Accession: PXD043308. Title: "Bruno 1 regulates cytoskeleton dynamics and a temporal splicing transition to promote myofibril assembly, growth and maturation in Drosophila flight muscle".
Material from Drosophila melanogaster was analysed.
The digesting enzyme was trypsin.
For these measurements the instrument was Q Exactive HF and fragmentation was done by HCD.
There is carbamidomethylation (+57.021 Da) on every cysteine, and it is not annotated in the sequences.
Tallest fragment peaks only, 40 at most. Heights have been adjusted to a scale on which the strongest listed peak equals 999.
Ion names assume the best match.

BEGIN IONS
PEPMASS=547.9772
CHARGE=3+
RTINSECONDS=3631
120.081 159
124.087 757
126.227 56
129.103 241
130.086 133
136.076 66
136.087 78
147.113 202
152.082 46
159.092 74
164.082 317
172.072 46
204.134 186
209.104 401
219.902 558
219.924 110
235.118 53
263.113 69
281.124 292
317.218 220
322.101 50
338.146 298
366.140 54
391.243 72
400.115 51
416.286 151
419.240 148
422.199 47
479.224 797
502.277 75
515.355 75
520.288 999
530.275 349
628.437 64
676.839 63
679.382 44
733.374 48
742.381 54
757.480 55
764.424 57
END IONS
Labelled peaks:
147.11  y1 +K
204.13  y2 +G
317.22  y3 +L
416.29  y4 +V
515.36  y5 +V
628.44  y6 +L
757.48  y7 +E
679.38  y12²⁺
172.07  b2 +NG
129.10  y1-H2O
130.09  y1-NH3
Best candidate: NGIDRETVELVVLGK
Conf.: very strong, 99%
Theoretical neutral mass: 1640.9097 Da
Error: +0.0 ppm
Explained intensity: 19%
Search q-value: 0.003
Measured neutral mass: 1640.910 Da